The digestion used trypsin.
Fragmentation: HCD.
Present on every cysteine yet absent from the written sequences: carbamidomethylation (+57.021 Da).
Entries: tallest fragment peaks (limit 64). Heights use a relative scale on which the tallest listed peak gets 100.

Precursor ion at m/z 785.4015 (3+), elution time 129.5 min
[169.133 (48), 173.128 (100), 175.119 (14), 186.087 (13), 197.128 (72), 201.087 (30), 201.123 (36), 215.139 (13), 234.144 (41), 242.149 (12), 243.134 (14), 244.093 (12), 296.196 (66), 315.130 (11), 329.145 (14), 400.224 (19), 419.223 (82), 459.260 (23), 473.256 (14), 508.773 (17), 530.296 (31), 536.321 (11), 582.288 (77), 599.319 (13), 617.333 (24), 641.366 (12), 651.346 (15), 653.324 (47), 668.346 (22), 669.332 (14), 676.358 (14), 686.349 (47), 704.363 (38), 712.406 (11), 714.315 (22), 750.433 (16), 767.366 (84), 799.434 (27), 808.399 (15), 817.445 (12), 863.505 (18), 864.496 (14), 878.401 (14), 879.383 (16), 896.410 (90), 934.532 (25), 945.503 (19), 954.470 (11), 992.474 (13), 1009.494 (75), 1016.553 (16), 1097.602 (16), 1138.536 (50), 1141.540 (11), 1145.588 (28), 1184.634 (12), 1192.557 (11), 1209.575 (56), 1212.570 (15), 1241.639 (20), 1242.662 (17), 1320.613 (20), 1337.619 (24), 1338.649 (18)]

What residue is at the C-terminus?
That is lysine (K).

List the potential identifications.
SIPVVYASSIQAELENAYGQSK, almost certain, 99%

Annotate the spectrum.
234.144 = y2+ | 419.223 = y4+ | 582.288 = y5+ | 653.324 = y6+ | 767.366 = y7+ | 896.410 = y8+ | 1009.494 = y9+ | 1138.536 = y10+ | 1209.575 = y11+ | 1337.619 = y12+ | 201.123 = b2+ | 817.445 = b8+ | 878.401 = y8-H2O+ | 879.383 = y8-NH3+ | 992.474 = y9-NH3+ | 1320.613 = y12-NH3+ | 641.366 = b6-H2O+ | 712.406 = b7-H2O+ | 799.434 = b8-H2O+ | 173.128 = a2+ | 169.133 = int. PV-CO | 186.087 = int. NA | 197.128 = int. PV | 201.087 = int. AE | 215.139 = int. EL-CO | 242.149 = int. IQ | 243.134 = int. EL | 244.093 = int. EN | 296.196 = int. PVV | 315.130 = int. ENA | 329.145 = int. QAE | 459.260 = int. PVVY | 530.296 = int. PVVYA